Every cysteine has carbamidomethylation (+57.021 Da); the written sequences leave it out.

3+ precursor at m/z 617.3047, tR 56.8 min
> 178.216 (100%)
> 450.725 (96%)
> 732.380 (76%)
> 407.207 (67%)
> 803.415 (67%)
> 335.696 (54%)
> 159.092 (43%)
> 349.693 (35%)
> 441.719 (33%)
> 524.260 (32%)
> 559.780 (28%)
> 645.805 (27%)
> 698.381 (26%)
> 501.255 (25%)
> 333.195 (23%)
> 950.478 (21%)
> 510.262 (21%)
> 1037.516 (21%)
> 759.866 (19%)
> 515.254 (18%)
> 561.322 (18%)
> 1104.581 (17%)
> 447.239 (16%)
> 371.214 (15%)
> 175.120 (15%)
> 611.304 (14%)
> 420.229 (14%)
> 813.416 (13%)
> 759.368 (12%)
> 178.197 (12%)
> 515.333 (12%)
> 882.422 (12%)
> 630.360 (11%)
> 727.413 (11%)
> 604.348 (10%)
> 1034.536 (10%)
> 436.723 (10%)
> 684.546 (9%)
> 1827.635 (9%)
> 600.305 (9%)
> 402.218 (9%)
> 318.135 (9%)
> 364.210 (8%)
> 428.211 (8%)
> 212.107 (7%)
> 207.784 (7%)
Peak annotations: 333.20 (y(2) +WK), 447.24 (y(3) +N), 732.38 (y(6) +N(+0.98)GI), 803.42 (y(7) +A), 950.48 (y(8) +F), 1037.52 (y(9) +S), 561.32 (b(5)), 698.38 (b(6) +H), 349.69 (b(6)++), 813.42 (b(7) +D), 407.21 (b(7)++), 450.73 (b(8)++ +S), 524.26 (b(9)++ +F), 559.78 (b(10)++ +A), 645.81 (b(12)++ +N(+0.98)G), 759.37 (b(14)++ +IN), 510.26 (y(9)-H2O++), 882.42 (b(8)-H2O), 441.72 (b(8)-H2O++), 515.25 (b(9)-H2O++), 611.30 (precursor-H2O+++), 159.09 (W immonium), 759.87 (b(14)++ M+1)
Putative peptide: YLRGAHDSFAN(+0.98)GINWK
Match confidence: 0.95
Next best: none
PTMs: deamidation on N11
Elemental formula: C84H120N24O24
Calculated monoisotopic mass: 1848.8907 Da
Mass error: +0.8 ppm
Intensity explained: 65%
Bonds covered: 9 of 15
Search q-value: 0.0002
Source protein: Ficolin 2 (LOC100427524, A0A5F8AQE9)
Location: 303-318
Residues whose order the peaks leave open: Y1-A5, N11-G12, W15-K16

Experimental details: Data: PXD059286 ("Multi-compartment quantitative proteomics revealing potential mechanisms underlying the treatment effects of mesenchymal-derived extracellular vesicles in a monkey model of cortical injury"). The sample material stems from Macaca mulatta. Conditions of this sample: material: depleted plasma; health: cortical injury of primary motor cortex; time: 14 days after injury (before second infusion). Protease: trypsin. Instrument: Orbitrap Fusion Lumos (fragmentation by HCD).